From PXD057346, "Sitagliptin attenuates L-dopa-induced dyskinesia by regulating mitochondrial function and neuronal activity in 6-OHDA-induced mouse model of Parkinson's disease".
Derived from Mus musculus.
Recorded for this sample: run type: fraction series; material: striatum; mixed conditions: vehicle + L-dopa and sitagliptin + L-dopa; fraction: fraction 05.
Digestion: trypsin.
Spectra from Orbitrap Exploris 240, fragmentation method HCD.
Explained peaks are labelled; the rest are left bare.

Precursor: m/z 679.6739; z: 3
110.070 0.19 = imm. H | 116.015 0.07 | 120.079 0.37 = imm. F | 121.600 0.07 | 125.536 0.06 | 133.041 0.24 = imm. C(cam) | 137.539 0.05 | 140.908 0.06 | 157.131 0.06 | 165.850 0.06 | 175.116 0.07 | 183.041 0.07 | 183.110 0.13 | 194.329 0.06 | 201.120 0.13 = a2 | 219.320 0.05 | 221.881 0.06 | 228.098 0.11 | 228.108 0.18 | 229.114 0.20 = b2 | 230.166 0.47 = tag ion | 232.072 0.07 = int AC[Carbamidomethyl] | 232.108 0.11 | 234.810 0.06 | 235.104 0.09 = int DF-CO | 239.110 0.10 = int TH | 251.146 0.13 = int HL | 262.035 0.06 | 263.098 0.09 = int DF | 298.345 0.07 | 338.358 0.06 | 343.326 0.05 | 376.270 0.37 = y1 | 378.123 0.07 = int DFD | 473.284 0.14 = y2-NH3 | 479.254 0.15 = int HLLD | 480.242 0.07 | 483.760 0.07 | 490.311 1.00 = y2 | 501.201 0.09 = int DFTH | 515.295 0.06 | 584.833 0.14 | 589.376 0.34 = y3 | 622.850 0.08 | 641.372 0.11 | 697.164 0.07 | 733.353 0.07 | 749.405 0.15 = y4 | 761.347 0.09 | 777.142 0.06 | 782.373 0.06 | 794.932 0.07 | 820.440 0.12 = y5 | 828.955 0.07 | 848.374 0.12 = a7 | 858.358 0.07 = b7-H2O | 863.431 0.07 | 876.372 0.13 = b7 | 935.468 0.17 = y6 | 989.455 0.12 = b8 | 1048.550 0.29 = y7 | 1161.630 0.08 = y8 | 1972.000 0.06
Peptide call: IDFDFTHLLDAC[Carbamidomethyl]VNK[TMT6plex], high, 99%
PTMs: carbamidomethylation on C12 and a TMT 6/10/11-plex tag on K15; Molecular formula: C89[13C]4H142N21[15N]O27S; Explained intensity: 67%; Bonds covered: 9 of 14; Source protein: Protein diaphanous homolog 2 (Diaph2, O70566); Location: 472-486